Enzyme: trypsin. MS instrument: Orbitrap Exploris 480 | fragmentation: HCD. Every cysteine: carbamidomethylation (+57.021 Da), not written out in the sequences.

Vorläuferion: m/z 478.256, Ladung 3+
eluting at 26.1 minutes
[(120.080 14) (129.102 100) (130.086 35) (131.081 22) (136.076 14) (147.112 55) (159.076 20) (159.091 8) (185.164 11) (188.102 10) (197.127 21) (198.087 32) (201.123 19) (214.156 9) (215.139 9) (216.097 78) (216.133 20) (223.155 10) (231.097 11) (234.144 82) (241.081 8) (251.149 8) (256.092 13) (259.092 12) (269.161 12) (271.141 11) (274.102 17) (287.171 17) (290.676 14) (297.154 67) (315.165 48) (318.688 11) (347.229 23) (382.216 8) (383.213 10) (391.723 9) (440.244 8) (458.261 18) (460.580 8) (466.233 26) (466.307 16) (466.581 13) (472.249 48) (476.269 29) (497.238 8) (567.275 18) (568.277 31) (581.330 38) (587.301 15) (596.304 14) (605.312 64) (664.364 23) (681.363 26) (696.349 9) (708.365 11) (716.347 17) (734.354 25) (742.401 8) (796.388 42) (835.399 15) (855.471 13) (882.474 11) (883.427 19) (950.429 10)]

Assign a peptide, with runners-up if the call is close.
QLKLDTEEEISK, high, 99%

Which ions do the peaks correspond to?
129.102 y(1)-H2O | 234.144 y(2) | 605.312 y(5) | 147.112 y(1) | 472.249 precursor-H2O^3+ | 581.330 b(5)-NH3 | 130.086 y(1)-NH3 | 476.269 y(4) | 734.354 y(6) | 347.229 y(3) | 216.133 y(2)-H2O | 458.261 y(4)-H2O | 716.347 y(6)-H2O | 466.307 b(4)-NH3 | 587.301 y(5)-H2O | 835.399 y(7) | 290.676 b(5)-H2O^2+ | 596.304 y(10)^2+ | 950.429 y(8) | 214.156 a(2)

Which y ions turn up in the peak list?
y1, y2, y3, y4, y5, y6, y7, y8 and y10.

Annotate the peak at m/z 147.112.
Assignment for m/z 147.112: y(1), i.e. the last residue (K), charge 1+.

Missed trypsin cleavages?
Yes, 1; the enzyme did not cut after K3.